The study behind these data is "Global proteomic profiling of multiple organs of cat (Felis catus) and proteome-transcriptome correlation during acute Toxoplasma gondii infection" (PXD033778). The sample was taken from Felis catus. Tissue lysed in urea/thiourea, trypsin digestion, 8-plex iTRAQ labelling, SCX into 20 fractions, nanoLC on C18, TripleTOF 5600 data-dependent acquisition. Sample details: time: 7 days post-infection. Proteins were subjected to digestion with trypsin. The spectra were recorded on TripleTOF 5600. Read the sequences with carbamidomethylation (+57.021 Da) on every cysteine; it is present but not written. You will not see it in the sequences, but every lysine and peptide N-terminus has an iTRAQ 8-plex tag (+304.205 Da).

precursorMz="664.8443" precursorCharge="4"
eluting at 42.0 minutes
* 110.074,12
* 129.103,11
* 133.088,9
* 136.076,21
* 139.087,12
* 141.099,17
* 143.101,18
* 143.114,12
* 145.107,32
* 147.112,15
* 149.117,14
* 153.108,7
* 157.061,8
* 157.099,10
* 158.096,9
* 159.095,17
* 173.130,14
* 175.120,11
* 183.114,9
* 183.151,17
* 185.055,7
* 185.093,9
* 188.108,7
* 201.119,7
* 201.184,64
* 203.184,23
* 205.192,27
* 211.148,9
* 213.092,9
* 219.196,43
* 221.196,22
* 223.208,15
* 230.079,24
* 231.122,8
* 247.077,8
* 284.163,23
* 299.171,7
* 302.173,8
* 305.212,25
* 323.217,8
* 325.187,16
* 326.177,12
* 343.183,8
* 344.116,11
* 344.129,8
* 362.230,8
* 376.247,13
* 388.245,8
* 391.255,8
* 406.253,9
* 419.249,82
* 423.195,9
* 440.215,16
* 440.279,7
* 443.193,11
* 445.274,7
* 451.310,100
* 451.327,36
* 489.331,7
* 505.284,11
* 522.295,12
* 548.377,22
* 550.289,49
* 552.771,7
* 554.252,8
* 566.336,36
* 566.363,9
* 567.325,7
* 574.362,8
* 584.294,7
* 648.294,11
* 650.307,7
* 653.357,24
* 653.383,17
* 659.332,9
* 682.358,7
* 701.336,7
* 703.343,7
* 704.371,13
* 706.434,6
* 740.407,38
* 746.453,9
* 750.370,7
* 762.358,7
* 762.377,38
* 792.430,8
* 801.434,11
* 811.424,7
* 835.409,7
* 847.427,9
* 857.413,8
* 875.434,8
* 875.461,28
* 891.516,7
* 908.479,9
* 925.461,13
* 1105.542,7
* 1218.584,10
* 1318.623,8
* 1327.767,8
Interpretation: NMDPLNDNVTSLLNASSDK
Chance of being right: 99%
Calculated mass: 2655.3635 Da
Mass error: -5.8 ppm
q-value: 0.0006
From protein: Myosin heavy chain 11 (MYH11, A0ABI7XLU1)
Residues: 602-620
Precursor neutral mass: 2655.348 Da
Residues whose order the peaks leave open: D3-P4, N6-N8, V9-A15
Ions assigned: y1 = 451.310, b1 = 419.249, b2 = 550.289, y4 = 740.407, b4 = 762.377, y2 = 566.336, b5 = 875.461, whole tag = 305.212, y3 = 653.383, internal-PLN = 325.187, internal-DPLN = 440.215, a2 = 522.295, b3-NH3 = 648.294, b8 = 1218.584, y6-NH3 = 908.479, a1 = 391.255, internal-PLNDN = 554.252, internal-MDP = 344.129, y8-H2O²⁺ = 567.325, internal-LNA = 299.171